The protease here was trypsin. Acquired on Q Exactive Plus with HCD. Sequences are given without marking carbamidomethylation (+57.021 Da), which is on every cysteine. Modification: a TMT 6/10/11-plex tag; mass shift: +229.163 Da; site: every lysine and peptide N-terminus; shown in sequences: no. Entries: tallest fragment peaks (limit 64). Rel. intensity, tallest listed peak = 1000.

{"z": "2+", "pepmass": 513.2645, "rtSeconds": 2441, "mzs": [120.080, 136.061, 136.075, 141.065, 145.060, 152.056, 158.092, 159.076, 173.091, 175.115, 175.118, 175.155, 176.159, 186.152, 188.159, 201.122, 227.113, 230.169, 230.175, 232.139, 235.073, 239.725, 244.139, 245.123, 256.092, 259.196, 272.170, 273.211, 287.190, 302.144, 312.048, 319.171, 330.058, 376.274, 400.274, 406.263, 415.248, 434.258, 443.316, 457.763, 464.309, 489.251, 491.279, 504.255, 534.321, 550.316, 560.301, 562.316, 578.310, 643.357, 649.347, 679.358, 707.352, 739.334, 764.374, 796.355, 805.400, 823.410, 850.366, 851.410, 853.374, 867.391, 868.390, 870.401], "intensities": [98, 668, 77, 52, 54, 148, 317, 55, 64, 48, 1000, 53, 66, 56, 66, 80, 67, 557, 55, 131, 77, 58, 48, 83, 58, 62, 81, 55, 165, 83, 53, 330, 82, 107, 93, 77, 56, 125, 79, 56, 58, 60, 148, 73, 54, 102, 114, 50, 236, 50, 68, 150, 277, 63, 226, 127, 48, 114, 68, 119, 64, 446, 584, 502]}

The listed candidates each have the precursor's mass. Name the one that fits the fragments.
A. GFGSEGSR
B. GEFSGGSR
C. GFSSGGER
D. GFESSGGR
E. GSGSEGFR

A; GFGSEGSR. Counting the matched b and y ions gives 10 for A, 7 for B, 5 for C, 6 for D and 4 for E.

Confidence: confident
Peak annotations:
mz,ion
175.118,y1
230.169,intact tag
319.171,y3
158.092,y1-NH3
707.352,b5
578.310,b4
764.374,b6
287.190,b1
679.358,a5
491.279,b3
434.258,b2
851.410,b7
823.410,a7
560.301,b4-H2O
550.316,a4
120.080,imm(F)
302.144,y3-NH3
245.123,y2-NH3
406.263,a2
504.255,precursor-H2O++
739.334,y7
259.196,a1
244.139,y2-H2O